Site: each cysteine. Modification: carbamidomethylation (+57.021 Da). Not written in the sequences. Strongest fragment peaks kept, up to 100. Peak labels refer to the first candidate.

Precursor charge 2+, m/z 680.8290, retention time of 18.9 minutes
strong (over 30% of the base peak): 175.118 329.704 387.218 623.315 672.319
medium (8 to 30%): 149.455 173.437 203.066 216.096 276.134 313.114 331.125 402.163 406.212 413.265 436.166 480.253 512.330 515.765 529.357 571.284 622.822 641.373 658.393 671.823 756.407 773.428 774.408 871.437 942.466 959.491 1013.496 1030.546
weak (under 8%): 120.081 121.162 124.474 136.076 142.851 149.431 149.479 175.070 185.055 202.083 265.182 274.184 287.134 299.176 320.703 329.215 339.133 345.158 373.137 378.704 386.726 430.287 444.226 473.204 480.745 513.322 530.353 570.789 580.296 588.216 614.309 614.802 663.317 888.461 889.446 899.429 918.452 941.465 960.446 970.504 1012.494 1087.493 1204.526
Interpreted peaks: 175.118 = y1, 274.184 = y2, 430.287 = y3, 529.357 = y4, 658.393 = y5, 773.428 = y6, 387.218 = y6++, 888.461 = y7, 959.491 = y8, 480.253 = y8++, 1030.546 = y9, 515.765 = y9++, 623.315 = y11++, 203.066 = b2, 331.125 = b3, 402.163 = b4, 473.204 = b5, 588.216 = b6, 413.265 = y3-NH3, 512.330 = y4-NH3, 641.373 = y5-NH3, 756.407 = y6-NH3, 378.704 = y6-NH3++, 871.437 = y7-NH3, 941.465 = y8-H2O, 942.466 = y8-NH3, 1013.496 = y9-NH3, 570.789 = y10-H2O++, 571.284 = y10-NH3++, 614.309 = y11-H2O++, 614.802 = y11-NH3++, 185.055 = b2-H2O, 313.114 = b3-H2O, 175.070 = a2, 671.823 = parent-H2O++, 672.319 = parent-NH3++, 216.096 = int SQ, 287.134 = int SQA, 373.137 = int AADD
Rank 1: DSQAADDQ(deam)VRVR
Probability correct: 99%
Precursor mass error: +4.1 ppm
Bonds covered: 11 of 11
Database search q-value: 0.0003
Protein match: Major outer membrane protein (HMPREF0397_1003, D5RCR8)
Order not shown by the fragments: none

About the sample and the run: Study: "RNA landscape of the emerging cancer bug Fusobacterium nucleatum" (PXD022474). The sample under study is from Fusobacterium nucleatum subsp. nucleatum ATCC 23726. Conditions of this sample: strain: ATCC 23726. Digested with trypsin. Instrument: Orbitrap Fusion (fragmentation by HCD).